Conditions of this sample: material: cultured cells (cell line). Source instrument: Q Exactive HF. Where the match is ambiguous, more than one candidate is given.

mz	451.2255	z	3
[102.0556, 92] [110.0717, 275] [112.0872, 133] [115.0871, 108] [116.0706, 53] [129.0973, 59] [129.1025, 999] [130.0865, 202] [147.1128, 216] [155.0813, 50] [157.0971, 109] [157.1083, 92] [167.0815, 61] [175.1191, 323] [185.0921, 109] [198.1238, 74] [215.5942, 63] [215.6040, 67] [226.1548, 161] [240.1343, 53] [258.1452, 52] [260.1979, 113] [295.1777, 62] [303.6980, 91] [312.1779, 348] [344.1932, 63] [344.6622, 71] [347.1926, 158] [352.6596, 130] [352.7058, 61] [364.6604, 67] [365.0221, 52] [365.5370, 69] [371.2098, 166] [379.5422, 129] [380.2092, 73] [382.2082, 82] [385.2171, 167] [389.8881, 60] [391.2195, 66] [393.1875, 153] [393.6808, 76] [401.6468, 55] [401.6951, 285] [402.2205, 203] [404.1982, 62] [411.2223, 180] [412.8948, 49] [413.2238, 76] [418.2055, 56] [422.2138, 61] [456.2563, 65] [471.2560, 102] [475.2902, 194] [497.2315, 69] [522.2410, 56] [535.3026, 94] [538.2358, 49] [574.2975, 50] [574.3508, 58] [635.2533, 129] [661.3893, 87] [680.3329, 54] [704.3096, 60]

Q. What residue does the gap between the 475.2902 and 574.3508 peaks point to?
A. The distance between the peaks is 99.0606, which fits the residue mass of valine (V), 99.0684.

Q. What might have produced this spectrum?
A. SPKS[+79.9663]PNSVKAEK
Reliability: 95%
Alternatives: none

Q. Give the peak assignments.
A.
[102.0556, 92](E immonium) [110.0717, 275](unknown) [112.0872, 133](unknown) [115.0871, 108](unknown) [116.0706, 53](unknown) [129.0973, 59](unknown) [129.1025, 999](y1-H2O) [130.0865, 202](y1-NH3) [147.1128, 216](y1) [155.0813, 50](unknown) [157.0971, 109](b3++) [157.1083, 92](unknown) [167.0815, 61](b2-H2O) [175.1191, 323](unknown) [185.0921, 109](b2) [198.1238, 74](unknown) [215.5942, 63](unknown) [215.6040, 67](unknown) [226.1548, 161](unknown) [240.1343, 53](b5-H3PO4++) [258.1452, 52](y2-H2O) [260.1979, 113](unknown) [295.1777, 62](b3-H2O) [303.6980, 91](unknown) [312.1779, 348](unknown) [344.1932, 63](unknown) [344.6622, 71](unknown) [347.1926, 158](y3) [352.6596, 130](unknown) [352.7058, 61](unknown) [364.6604, 67](unknown) [365.0221, 52](unknown) [365.5370, 69](unknown) [371.2098, 166](unknown) [379.5422, 129](unknown) [380.2092, 73](unknown) [382.2082, 82](b4-H3PO4) [385.2171, 167](unknown) [389.8881, 60](unknown) [391.2195, 66](unknown) [393.1875, 153](unknown) [393.6808, 76](unknown) [401.6468, 55](unknown) [401.6951, 285](unknown) [402.2205, 203](unknown) [404.1982, 62](unknown) [411.2223, 180](unknown) [412.8948, 49](unknown) [413.2238, 76](unknown) [418.2055, 56](unknown) [422.2138, 61](y11+++) [456.2563, 65](unknown) [471.2560, 102](y9-H3PO4++) [475.2902, 194](y4) [497.2315, 69](unknown) [522.2410, 56](unknown) [535.3026, 94](y10-H3PO4++) [538.2358, 49](unknown) [574.2975, 50](unknown) [574.3508, 58](y5) [635.2533, 129](unknown) [661.3893, 87](y6) [680.3329, 54](b7-H3PO4) [704.3096, 60](unknown)